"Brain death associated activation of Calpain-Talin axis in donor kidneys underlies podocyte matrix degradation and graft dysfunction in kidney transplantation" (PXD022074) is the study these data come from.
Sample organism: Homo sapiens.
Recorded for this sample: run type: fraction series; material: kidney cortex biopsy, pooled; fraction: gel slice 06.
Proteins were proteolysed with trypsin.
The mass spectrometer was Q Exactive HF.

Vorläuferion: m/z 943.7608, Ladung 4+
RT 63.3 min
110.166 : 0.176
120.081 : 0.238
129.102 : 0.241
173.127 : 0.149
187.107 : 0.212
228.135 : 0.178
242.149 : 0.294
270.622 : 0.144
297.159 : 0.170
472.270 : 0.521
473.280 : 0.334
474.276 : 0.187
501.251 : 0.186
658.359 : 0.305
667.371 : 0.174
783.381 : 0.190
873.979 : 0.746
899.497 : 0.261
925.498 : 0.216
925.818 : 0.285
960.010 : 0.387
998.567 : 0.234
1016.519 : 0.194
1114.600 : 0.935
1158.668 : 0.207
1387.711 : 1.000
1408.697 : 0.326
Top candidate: VAAVGPYIQVPSAGSFPVLGDPIKPQSLSIASNAAHGR (prob. 0.60)
Annotation: 120.081 = imm. F, 228.135 = int(QV), 242.149 = b3, 658.359 = b7, 783.381 = y8, 873.979 = y17++, 899.497 = b9, 925.498 = y28+++, 960.010 = y19++, 998.567 = b10, 1114.600 = y22++, 1387.711 = y28++